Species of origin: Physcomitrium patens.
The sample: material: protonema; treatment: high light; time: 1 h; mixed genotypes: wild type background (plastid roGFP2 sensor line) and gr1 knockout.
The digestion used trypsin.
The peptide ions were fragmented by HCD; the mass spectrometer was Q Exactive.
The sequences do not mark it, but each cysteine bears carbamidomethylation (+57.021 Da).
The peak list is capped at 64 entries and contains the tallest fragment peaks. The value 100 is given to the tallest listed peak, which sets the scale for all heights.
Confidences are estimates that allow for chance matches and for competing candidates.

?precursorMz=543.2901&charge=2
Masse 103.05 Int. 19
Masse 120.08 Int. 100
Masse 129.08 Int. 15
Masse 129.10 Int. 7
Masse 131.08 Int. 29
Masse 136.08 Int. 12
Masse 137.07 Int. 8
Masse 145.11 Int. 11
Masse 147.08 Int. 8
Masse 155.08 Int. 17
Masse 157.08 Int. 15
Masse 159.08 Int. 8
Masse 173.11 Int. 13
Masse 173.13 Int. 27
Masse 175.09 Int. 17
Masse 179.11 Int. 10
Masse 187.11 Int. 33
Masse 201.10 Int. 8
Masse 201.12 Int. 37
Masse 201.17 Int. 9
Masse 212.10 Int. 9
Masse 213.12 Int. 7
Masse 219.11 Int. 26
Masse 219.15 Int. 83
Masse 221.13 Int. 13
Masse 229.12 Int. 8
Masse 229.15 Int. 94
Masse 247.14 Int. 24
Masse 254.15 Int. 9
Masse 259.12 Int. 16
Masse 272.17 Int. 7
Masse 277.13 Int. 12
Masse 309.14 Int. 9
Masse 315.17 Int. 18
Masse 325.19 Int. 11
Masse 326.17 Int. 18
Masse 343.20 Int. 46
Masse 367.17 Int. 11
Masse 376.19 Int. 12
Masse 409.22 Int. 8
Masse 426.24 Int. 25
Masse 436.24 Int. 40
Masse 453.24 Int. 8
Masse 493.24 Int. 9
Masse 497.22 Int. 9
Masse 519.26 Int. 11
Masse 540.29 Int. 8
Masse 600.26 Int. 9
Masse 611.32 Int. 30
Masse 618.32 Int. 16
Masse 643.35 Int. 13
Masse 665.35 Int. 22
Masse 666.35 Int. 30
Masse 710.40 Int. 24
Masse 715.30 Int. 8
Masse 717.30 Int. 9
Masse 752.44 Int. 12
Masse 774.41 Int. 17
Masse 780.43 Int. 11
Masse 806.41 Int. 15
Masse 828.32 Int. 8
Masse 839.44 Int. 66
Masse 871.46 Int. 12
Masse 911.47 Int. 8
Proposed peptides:
* FVEVANPGPR, firm
Molecular formula: C49H76N14O14
Calculated monoisotopic mass: 1084.5665 Da
Precursor mass error: -0.8 ppm
Share of listed intensity explained: 31%
Bond coverage: 7 of 9
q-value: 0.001
Source protein: GST N-terminal domain-containing protein (LOC112280458, A0A2K1KUA5)
Protein positions: 134-143
Order not shown by the fragments: F1-V2, P7-G8
Fragment assignments: [(120.08, "F immonium"), (219.15, "a2"), (839.44, "y8"), (611.32, "y6"), (426.24, "y4"), (710.40, "y7"), (247.14, "b2"), (376.19, "b3"), (540.29, "y5"), (409.22, "y4-NH3"), (911.47, "b9"), (272.17, "y2")]